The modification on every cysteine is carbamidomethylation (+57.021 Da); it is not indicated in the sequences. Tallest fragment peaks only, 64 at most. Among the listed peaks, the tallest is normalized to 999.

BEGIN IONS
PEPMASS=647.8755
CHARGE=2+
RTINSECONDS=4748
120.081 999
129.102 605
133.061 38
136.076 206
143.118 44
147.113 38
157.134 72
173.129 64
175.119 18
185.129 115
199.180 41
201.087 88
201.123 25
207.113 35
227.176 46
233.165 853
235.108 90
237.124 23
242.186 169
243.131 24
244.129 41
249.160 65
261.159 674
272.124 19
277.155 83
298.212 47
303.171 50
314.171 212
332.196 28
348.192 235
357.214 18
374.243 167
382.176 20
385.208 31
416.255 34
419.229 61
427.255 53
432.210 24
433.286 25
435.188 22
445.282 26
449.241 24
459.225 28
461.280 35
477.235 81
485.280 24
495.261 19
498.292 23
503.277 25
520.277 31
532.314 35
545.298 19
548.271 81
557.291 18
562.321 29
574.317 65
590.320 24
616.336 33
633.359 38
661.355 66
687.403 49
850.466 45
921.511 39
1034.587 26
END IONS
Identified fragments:
m/z 120.081: immonium F
m/z 233.165: a2
m/z 261.159: b2
m/z 348.192: internal-LAY
m/z 314.171: internal-LAE
m/z 136.076: immonium Y
m/z 242.186: internal-LK
m/z 374.243: b3
m/z 185.129: internal-LA
m/z 235.108: internal-AY
m/z 201.087: internal-AE
m/z 277.155: internal-YL
m/z 477.235: internal-YLAE
m/z 157.134: internal-LA-CO
m/z 574.317: y5
m/z 249.160: internal-YL-CO
m/z 419.229: internal-AYLA
m/z 427.255: internal-LAEL
m/z 687.403: y6
m/z 298.212: internal-LLA
m/z 227.176: internal-LL
m/z 850.466: y7
m/z 244.129: y2-NH3
m/z 199.180: internal-LL-CO
m/z 921.511: b8
m/z 133.061: y1
m/z 207.113: internal-AY-CO
m/z 445.282: b4
m/z 1034.587: b9
m/z 503.277: y4
m/z 357.214: y3-NH3
m/z 557.291: y5-NH3
Best hit: FLLAYLAELKN
Estimated confidence: 0.99
Also possible: none
Modifications: none | Bonds covered: 9 of 10 | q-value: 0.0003 | Protein: Cytosol non-specific dipeptidase (TDE_2228, Q73KJ0) | Taxon: Treponema denticola | Measured neutral mass: 1293.736 Da

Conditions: The sample originates from Treponema denticola ATCC 35405. Experimental condition: strain: ATCC 35405. Digestion: trypsin. Measured on Q Exactive (HCD).